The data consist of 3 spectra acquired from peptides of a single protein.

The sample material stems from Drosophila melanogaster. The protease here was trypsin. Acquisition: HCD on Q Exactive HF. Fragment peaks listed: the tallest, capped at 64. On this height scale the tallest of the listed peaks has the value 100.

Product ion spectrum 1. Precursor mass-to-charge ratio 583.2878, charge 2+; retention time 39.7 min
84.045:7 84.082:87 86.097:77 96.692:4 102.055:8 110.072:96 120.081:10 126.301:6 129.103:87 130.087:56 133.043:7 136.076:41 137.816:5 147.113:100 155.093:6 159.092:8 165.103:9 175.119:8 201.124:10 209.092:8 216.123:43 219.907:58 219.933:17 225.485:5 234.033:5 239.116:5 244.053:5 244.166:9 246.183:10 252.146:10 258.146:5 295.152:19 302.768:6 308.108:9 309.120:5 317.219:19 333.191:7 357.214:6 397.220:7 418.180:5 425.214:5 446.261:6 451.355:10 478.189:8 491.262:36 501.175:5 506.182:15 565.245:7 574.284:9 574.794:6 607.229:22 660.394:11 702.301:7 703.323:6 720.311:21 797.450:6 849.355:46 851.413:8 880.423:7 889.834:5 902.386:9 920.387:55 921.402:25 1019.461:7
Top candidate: [Gln->pyro-Glu]-QPC[Carbamidomethyl]HTLEAVK
Match confidence: 99%
Other contenders: n/a
Assignments:
84.045 a1
84.082 imm. K-NH3
86.097 imm. L/I
102.055 imm. E
110.072 imm. H
129.103 y1-H2O
130.087 y1-NH3
133.043 imm. C(cam)
147.113 y1
209.092 b2
239.116 internal HT
246.183 y2
317.219 y3
446.261 y4
478.189 a4
506.182 b4
574.284 p-H2O²⁺
607.229 b5
660.394 y6
702.301 b6-H2O
720.311 b6
797.450 y7
849.355 b7
902.386 b8-H2O
920.387 b8
1019.461 b9

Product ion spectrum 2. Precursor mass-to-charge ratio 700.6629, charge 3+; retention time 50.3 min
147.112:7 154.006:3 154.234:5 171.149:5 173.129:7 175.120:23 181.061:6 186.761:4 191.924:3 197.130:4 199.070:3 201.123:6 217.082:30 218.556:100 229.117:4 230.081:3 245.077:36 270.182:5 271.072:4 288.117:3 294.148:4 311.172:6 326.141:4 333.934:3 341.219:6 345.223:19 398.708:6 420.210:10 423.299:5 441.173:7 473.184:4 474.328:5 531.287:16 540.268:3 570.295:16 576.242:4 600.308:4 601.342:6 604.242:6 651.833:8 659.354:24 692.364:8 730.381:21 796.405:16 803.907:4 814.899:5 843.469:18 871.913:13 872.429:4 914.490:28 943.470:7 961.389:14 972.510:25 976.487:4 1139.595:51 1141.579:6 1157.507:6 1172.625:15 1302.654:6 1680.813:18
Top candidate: DEIDSTHYPVFHQADAVR
Match confidence: 99%
Other contenders: n/a
Assignments:
175.120 y1
197.130 internal PV
201.123 internal ID-CO
217.082 a2
229.117 internal ID
245.077 b2
345.223 y3
398.708 y7²⁺
441.173 internal DSTH
473.184 b4
531.287 y5
570.295 y10²⁺
651.833 y11²⁺
659.354 y6
796.405 y7
871.913 y15²⁺
943.470 y8
961.389 b8
1139.595 y10
1157.507 b10
1302.654 y11
Probably mixed in: QTSIEIEQLNAR (2+), giving y5 601.342, y6 730.381, y7 843.469, y8 972.510, y10 1172.625

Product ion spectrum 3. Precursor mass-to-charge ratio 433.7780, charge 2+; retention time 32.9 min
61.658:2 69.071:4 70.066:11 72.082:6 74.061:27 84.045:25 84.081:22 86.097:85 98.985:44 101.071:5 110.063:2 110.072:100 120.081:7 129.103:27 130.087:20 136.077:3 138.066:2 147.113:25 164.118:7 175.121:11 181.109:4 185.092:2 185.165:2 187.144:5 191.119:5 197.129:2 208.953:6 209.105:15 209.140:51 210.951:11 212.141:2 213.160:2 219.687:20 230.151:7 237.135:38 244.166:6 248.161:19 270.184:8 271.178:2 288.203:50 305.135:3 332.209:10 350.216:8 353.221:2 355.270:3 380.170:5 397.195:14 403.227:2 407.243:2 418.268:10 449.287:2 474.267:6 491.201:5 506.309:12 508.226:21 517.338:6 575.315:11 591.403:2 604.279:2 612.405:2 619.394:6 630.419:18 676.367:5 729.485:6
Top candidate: HVLVGLTK
Match confidence: 99%
Other contenders: n/a
Assignments:
72.082 imm. V
74.061 imm. T
84.081 imm. K-NH3
86.097 imm. L/I
110.072 imm. H
129.103 y1-H2O
130.087 y1-NH3
147.113 y1
185.165 internal VL-CO
209.140 a2
213.160 internal VL
230.151 y2-H2O
237.135 b2
248.161 y2
270.184 internal LVG
332.209 b3-H2O
350.216 b3
418.268 y4
449.287 b4
506.309 b5
517.338 y5
612.405 y6-H2O
619.394 b6
630.419 y6
729.485 y7
Probably mixed in: HANGQITTADLR (3+), giving y1 175.121, b2 209.105, y2 288.203, b4 380.170, y3 403.227, y4 474.267, b5 508.226, y5 575.315, y6 676.367

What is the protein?
Probable phenylalanine--tRNA ligase, mitochondrial (PheRS-m, O16129).

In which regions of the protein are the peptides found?
DEIDSTHYPVFHQADAVR (166-183), QPCHTLEAVK (226-235), HVLVGLTK (243-250).

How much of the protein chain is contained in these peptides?
Sequence coverage is 8% (36 of 453 residues).